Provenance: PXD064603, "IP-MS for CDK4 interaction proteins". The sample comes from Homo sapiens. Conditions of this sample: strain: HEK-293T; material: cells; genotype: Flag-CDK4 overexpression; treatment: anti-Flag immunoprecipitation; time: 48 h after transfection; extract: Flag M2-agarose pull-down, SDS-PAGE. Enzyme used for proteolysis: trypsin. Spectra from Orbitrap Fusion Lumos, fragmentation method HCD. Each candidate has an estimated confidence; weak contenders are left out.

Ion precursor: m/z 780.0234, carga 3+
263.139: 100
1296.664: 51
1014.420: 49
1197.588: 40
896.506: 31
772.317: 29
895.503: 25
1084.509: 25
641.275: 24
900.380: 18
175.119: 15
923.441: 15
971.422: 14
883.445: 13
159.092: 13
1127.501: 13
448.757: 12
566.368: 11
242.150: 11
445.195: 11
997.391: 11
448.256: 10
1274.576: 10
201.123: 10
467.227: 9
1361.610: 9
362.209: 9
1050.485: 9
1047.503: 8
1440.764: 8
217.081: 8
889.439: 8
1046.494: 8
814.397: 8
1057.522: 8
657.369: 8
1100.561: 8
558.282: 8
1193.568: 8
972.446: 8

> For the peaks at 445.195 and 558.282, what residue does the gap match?
The distance between the peaks is 113.087, which fits the residue mass of leucine or isoleucine (L/I), 113.084.

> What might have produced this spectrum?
{"TDLDLQQYSFINQMC(pam)YER": "fairly high"}

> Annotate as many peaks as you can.
175.119 → y1
467.227 → y3
641.275 → y4
772.317 → y5
900.380 → y6
1014.420 → y7
1127.501 → y8
1274.576 → y9
1361.610 → y10
217.081 → b2
445.195 → b4
558.282 → b5
814.397 → b7
997.391 → y7-NH3
1046.494 → b9-H2O
1193.568 → b10-H2O
1047.503 → b9-H2O+i

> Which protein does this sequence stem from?
Volume-regulated anion channel subunit LRRC8C (LRRC8C, Q8TDW0), residues 101 to 118.

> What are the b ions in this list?
b2, b4, b5 and b7.

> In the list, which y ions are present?
y1, y3, y4, y5, y6, y7, y8, y9 and y10.